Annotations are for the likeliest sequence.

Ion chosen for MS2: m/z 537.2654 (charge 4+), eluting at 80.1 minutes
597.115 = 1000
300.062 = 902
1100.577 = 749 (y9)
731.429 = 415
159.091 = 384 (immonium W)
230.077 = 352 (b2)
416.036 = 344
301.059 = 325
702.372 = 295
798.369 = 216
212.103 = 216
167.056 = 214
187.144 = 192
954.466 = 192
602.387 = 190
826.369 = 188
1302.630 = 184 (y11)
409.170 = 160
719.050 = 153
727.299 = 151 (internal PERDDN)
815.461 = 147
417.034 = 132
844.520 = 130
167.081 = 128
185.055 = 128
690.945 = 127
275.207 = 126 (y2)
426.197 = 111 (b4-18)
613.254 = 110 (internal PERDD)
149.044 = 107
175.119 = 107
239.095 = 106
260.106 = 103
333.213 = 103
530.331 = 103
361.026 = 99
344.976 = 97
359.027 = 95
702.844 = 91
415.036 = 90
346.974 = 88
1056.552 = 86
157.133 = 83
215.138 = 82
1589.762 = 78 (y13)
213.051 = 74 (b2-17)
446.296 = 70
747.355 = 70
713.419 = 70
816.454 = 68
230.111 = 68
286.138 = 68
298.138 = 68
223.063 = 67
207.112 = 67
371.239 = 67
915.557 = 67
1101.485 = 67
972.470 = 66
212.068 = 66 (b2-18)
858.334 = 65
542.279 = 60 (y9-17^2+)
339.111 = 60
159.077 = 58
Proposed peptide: DNLTLWTSDPERDDNVKK [90%]
Modified residues: none
Monoisotopic mass: 2145.0338 Da
Intensity explained: 23%
Bonds covered: 5 of 17
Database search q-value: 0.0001
From protein: 14-3-3 epsilon (Q9U491)
Observed mass: 2145.032 Da
Order not shown by the fragments: D1-N2, L3-L5, W6-T7, S8-D9, P10-V16

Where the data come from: Origin (species): Schistosoma mansoni. Conditions of this sample: material: male head; time: adult, 45 days after mouse infection; sex: male. Proteins were digested with trypsin.